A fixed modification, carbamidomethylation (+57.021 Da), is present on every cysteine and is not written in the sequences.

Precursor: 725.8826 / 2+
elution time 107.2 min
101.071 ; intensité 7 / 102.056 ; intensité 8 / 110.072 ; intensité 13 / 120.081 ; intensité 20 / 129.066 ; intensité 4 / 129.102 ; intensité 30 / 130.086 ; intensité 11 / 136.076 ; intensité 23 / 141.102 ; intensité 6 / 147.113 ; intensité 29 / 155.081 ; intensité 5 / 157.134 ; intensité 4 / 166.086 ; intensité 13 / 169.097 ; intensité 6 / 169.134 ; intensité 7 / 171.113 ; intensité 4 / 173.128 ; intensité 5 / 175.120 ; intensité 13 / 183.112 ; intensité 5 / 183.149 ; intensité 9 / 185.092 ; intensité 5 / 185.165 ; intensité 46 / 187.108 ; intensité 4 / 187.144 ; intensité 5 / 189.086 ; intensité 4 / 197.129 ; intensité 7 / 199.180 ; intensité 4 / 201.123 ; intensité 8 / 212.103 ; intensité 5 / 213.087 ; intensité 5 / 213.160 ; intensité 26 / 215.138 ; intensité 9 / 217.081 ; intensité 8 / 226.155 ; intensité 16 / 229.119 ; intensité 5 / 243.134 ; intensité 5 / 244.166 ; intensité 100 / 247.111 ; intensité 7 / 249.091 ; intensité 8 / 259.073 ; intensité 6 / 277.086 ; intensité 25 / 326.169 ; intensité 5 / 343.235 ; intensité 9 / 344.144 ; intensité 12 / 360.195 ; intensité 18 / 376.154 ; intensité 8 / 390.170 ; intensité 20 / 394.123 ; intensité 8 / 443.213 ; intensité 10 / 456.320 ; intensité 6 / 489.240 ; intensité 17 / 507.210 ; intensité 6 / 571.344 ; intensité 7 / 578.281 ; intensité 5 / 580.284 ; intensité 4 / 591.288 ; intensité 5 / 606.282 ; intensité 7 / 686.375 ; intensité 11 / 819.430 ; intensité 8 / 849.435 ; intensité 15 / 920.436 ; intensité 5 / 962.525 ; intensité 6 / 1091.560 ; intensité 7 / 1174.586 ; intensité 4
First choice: IVM[+15.9949]ELYN[+0.9840]DIVPK [99%]
PTMs: oxidation on M3 and deamidation on N7
Elemental formula: C66H107N13O21S
Calculated monoisotopic mass: 1449.7425 Da
Matched intensity: 73%
Bond coverage: 10 of 11
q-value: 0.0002
Residues whose order the peaks leave open: I1-V2
Peaks accounted for:
101.071 ; intensité 7 = ? / 102.056 ; intensité 8 = Imm-E / 110.072 ; intensité 13 = ? / 120.081 ; intensité 20 = ? / 129.066 ; intensité 4 = ? / 129.102 ; intensité 30 = y_1-H2O / 130.086 ; intensité 11 = y_1-NH3 / 136.076 ; intensité 23 = Imm-Y / 141.102 ; intensité 6 = ? / 147.113 ; intensité 29 = y_1 / 155.081 ; intensité 5 = ? / 157.134 ; intensité 4 = ? / 166.086 ; intensité 13 = ? / 169.097 ; intensité 6 = ? / 169.134 ; intensité 7 = internal VP-CO / 171.113 ; intensité 4 = ? / 173.128 ; intensité 5 = ? / 175.120 ; intensité 13 = ? / 183.112 ; intensité 5 = ? / 183.149 ; intensité 9 = ? / 185.092 ; intensité 5 = ? / 185.165 ; intensité 46 = a_2 / 187.108 ; intensité 4 = ? / 187.144 ; intensité 5 = ? / 189.086 ; intensité 4 = ? / 197.129 ; intensité 7 = internal VP / 199.180 ; intensité 4 = ? / 201.123 ; intensité 8 = internal DI-CO / 212.103 ; intensité 5 = ? / 213.087 ; intensité 5 = ? / 213.160 ; intensité 26 = b_2 / 215.138 ; intensité 9 = internal EL-CO / 217.081 ; intensité 8 = ? / 226.155 ; intensité 16 = y_2-H2O / 229.119 ; intensité 5 = internal DI / 243.134 ; intensité 5 = internal EL / 244.166 ; intensité 100 = y_2 / 247.111 ; intensité 7 = internal VM[+15.9949] / 249.091 ; intensité 8 = internal M[+15.9949]E-CO / 259.073 ; intensité 6 = internal M[+15.9949]E-H2O / 277.086 ; intensité 25 = internal M[+15.9949]E / 326.169 ; intensité 5 = ? / 343.235 ; intensité 9 = y_3 / 344.144 ; intensité 12 = internal N[+0.9840]DI / 360.195 ; intensité 18 = b_3 / 376.154 ; intensité 8 = internal VM[+15.9949]E / 390.170 ; intensité 20 = internal M[+15.9949]EL / 394.123 ; intensité 8 = internal YN[+0.9840]D / 443.213 ; intensité 10 = internal N[+0.9840]DIV / 456.320 ; intensité 6 = y_4 / 489.240 ; intensité 17 = b_4 / 507.210 ; intensité 6 = internal LYN[+0.9840]D / 571.344 ; intensité 7 = y_5 / 578.281 ; intensité 5 = ? / 580.284 ; intensité 4 = ? / 591.288 ; intensité 5 = ? / 606.282 ; intensité 7 = ? / 686.375 ; intensité 11 = y_6 / 819.430 ; intensité 8 = ? / 849.435 ; intensité 15 = y_7 / 920.436 ; intensité 5 = ? / 962.525 ; intensité 6 = y_8 / 1091.560 ; intensité 7 = y_9 / 1174.586 ; intensité 4 = ?

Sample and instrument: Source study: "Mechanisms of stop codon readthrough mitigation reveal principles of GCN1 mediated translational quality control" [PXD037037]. The study's record names Caenorhabditis elegans and Homo sapiens. The enzyme used for digestion was trypsin. Acquisition details: instrument Q Exactive HF, fragmentation HCD.